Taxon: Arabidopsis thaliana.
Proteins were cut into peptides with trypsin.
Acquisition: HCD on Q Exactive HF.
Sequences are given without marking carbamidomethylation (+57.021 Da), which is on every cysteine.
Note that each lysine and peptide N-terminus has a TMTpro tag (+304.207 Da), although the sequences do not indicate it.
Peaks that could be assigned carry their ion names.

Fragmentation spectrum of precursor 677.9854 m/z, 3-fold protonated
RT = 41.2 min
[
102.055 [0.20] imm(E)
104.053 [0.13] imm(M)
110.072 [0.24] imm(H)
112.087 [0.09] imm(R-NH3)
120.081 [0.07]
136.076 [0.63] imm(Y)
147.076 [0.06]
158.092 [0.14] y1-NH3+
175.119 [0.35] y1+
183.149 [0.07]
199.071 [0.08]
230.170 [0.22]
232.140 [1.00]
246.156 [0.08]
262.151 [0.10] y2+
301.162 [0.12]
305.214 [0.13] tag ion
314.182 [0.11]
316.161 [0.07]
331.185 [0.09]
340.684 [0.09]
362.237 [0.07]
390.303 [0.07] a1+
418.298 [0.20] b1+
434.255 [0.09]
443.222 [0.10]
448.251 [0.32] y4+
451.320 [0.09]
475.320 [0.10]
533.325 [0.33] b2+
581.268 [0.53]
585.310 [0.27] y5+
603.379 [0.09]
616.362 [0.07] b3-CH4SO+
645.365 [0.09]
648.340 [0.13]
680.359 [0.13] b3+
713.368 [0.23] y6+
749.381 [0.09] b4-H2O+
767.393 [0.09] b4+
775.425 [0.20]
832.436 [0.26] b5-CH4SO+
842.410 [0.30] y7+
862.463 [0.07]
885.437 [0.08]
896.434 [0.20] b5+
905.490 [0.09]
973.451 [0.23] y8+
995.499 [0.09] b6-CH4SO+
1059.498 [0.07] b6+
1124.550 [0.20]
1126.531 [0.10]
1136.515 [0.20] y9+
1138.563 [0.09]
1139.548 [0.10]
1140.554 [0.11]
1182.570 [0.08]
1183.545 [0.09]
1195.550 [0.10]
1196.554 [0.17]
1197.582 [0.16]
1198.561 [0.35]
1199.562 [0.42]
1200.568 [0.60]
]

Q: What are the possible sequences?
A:
* IDM(+15.99)SEYMEQHSVSR - 0.99
Probable co-eluting peptide: GLQGDSFDGR (2+), giving 232.140 y2+, 475.320 b2+, 581.268 y5+, 603.379 b3+, 775.425 b5+, 862.463 b6+, 1124.550 b8+